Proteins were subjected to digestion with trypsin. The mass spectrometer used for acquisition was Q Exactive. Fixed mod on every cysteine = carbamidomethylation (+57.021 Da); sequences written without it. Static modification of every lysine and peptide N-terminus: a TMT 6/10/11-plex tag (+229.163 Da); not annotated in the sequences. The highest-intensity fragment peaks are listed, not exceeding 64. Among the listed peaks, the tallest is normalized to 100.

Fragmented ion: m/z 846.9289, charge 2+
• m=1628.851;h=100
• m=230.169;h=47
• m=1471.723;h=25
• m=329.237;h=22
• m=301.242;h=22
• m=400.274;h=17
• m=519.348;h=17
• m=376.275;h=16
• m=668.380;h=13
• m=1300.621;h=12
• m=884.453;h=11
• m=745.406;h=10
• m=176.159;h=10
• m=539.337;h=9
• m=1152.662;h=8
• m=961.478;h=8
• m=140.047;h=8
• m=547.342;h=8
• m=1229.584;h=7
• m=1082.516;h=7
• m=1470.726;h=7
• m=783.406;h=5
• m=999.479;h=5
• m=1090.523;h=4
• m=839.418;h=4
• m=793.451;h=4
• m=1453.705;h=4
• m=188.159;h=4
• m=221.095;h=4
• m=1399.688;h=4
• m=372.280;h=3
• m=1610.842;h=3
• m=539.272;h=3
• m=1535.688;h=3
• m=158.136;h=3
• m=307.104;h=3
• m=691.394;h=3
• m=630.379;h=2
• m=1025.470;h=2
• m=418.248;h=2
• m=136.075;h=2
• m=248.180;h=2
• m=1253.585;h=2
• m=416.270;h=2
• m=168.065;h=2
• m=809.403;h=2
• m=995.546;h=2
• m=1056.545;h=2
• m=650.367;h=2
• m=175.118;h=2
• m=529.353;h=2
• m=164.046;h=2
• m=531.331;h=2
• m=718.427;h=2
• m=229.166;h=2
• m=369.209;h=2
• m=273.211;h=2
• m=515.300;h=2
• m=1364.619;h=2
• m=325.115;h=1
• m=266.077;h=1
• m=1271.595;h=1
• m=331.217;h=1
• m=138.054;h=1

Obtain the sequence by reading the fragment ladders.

Precursor at m/z 846.9289 and 2+, hence neutral mass 1691.843 Da.

y series, read from the C-terminus, starting from water plus a proton (19.018):
y1 376.275: +357.257 = K(+229.16)
y2 539.337: +163.062 = Y
y3 668.380: +129.043 = E
y4 783.406: +115.026 = D
y5 884.453: +101.047 = T
y6 999.479: +115.026 = D
y? 1364.619: +365.140 = a gap, left open
Delta mass, final y ion to intact peptide (MH+): 328.23 = V with the terminal +229.16

The b series is read from the N-terminus and starts from a proton (1.007):
b1 329.237: +328.230 = V with the terminal +229.16
b2 400.274: +71.037 = A
b3 547.342: +147.068 = F
b5 809.403: +262.061 = a gap consistent with D + M(+15.99), or M + M
b7 1025.470: +216.067 = a gap consistent with D + T, or E + S
From the final b ion to the full peptide (MH+, water subtracted): 649.37 = a gap, left open

From b 547.342, y 999.479 and the neutral mass: 147.04 = M(+15.99)

Peptide matched to the spectrum: VAFM[+15.9949]DTDEYK, computed mass 1691.848 Da.

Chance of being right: 0.99
Fragment assignments: immonium Y at 136.08; intact tag at 230.17; a1 at 301.24; b1 at 329.24; a2 at 372.28; y1 at 376.28; b2 at 400.27; a3 at 519.35; y2 at 539.34; b3 at 547.34; b4-CH4SO at 630.38; y3-H2O at 650.37; y3 at 668.38; b5-CH4SO at 745.41; y4 at 783.41; b5 at 809.40; y5 at 884.45; b7-CH4SO at 961.48; y6 at 999.48; b7 at 1025.47; y7-CH4SO at 1082.52; b8-CH4SO at 1090.52; y8-CH4SO at 1229.58; b9-CH4SO at 1253.59; y9-CH4SO at 1300.62; y9 at 1364.62